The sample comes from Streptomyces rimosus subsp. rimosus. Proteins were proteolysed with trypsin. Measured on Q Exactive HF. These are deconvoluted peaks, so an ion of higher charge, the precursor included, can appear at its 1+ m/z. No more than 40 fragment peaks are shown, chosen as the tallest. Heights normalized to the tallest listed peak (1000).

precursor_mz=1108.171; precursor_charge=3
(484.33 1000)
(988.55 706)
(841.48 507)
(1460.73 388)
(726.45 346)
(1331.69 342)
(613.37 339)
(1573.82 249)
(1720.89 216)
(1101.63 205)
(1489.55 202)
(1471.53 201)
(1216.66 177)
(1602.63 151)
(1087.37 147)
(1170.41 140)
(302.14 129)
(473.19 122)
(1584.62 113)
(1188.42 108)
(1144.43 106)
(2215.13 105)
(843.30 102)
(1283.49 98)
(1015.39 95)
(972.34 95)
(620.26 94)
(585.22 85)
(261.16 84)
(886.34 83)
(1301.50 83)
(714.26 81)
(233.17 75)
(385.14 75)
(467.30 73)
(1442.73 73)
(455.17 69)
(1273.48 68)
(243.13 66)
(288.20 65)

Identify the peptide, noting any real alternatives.
TAEPGDDAEEEEDTLFLEDDLFDLEPVLR
ID confidence: 99%

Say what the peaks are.
484.33 (y(4)) | 988.55 (y(8)) | 841.48 (y(7)) | 1460.73 (y(12)) | 726.45 (y(6)) | 1331.69 (y(11)) | 613.37 (y(5)) | 1573.82 (y(13)) | 1720.89 (y(14)) | 1101.63 (y(9)) | 1489.55 (b(14)) | 1471.53 (b(14)-H2O) | 1216.66 (y(10)) | 1602.63 (b(15)) | 302.14 (b(3)) | 473.19 (int LEDD) | 1584.62 (b(15)-H2O) | 1144.43 (b(11)) | 1015.39 (b(10)) | 585.22 (int PGDDAE) | 261.16 (int LF) | 886.34 (b(9)) | 233.17 (int LF-CO) | 385.14 (int PGDD) | 467.30 (y(4)-NH3) | 1442.73 (y(12)-H2O) | 1273.48 (b(12)) | 243.13 (int LE) | 288.20 (y(2))

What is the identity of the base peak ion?
At m/z 484.33 the ion is y(4), which denotes the last 4 residues (PVLR), charge 1+.